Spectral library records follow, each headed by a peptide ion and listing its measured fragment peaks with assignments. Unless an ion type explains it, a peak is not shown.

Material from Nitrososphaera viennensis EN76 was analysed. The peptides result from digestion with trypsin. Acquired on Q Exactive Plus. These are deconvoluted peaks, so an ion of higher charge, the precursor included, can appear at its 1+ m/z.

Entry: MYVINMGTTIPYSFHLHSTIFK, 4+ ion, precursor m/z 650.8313
-----
185.165:4.3 "internal VI-CO"
213.159:1.7 "internal VI"
228.134:4.3 "internal IN"
233.128:11.9 "internal PY-CO"
235.144:4.3 "internal YV-CO"
246.091:3.1 "internal NM"
261.122:6.1 "internal PY"
263.138:2.8 "internal YV"
267.116:40.4 "a2"
276.170:2.9 "y2-H2O"
294.181:17.1 "y2"
295.111:21.9 "b2"
303.113:1.1 "internal NMG"
327.203:5.8 "internal VIN"
348.156:3.6 "internal PYS"
394.179:12.0 "b3"
407.266:2.4 "y3"
458.244:1.2 "internal VINM"
507.262:1.8 "b4"
595.343:5.0 "y5"
604.284:4.6 "b5-NH3"
608.832:5.2 "y10(2+)"
621.308:8.6 "b5"
632.285:4.4 "internal PYSFH"
729.883:1.1 "y12-H2O(2+)"
732.403:11.6 "y6"
745.363:4.0 "internal PYSFHL"
752.349:1.5 "b6"
795.429:1.8 "y13(2+)"
845.492:5.5 "y7"
915.986:1.2 "y16-H2O(2+)"
982.550:6.7 "y8"
993.453:2.7 "b9-H2O"
1216.643:4.7 "y10"
1379.713:6.7 "y11"
1476.763:100.0 "y12"
-----
Confidence: 0.99